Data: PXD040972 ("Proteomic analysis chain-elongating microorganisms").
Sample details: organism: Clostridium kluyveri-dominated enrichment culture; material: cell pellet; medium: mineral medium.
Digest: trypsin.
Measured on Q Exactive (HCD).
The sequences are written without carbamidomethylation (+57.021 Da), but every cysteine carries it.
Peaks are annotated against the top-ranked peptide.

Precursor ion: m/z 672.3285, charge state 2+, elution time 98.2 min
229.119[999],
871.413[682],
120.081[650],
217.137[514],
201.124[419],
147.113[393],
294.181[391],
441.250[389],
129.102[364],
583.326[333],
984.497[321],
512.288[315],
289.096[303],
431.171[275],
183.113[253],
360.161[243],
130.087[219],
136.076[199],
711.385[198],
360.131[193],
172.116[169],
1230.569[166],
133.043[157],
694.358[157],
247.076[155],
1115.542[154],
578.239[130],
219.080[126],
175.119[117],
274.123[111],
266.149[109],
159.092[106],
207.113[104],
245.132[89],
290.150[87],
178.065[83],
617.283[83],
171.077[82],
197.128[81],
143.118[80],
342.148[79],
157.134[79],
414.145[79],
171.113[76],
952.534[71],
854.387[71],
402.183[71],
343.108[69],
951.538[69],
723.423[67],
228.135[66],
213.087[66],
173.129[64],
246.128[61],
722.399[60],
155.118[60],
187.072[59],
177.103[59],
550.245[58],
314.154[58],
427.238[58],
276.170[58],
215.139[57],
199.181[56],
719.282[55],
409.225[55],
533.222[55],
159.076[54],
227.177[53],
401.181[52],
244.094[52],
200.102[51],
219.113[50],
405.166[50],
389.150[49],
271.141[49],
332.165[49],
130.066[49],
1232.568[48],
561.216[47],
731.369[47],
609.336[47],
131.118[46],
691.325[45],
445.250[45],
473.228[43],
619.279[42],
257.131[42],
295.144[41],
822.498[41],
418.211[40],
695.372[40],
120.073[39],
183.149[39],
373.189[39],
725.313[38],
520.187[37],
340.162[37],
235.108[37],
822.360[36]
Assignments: 147.113 y1 +K, 294.181 y2 +F, 441.250 y3 +F, 512.288 y4 +A, 583.326 y5 +A, 711.385 y6 +Q, 871.413 y7 +C, 984.497 y8 +I, 1115.542 y9 +M, 1230.569 y10 +N[+0.9840], 229.119 b2 +IN[+0.9840], 360.161 b3 +M, 129.102 y1-H2O, 130.087 y1-NH3, 276.170 y2-H2O, 694.358 y6-NH3, 854.387 y7-NH3, 342.148 b3-H2O, 201.124 a2, 332.165 a3, 200.102 QA internal, 217.137 MI-CO internal, 219.080 N[+0.9840]M-CO internal, 219.113 AF internal, 245.132 MI internal, 246.128 IC-CO internal, 247.076 N[+0.9840]M internal, 271.141 QAA internal, 274.123 IC internal, 289.096 CQ internal, 290.150 AAF internal, 295.144 FF internal, 402.183 ICQ internal, 405.166 MIC internal, 418.211 QAAF internal, 431.171 CQAA internal, 520.187 N[+0.9840]MIC internal, 533.222 MICQ internal, 120.081 F immonium, 133.043 C(cam) immonium
Top hit: IN[+0.9840]MICQAAFFK (prob. 99%)
PTMs: deamidation on N2 | Elemental formula: C61H94N14O16S2 | Error: +0.8 ppm | Explained intensity: 68% | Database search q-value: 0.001 | Precursor neutral mass: 1342.642 Da | Stretches of unproven order: none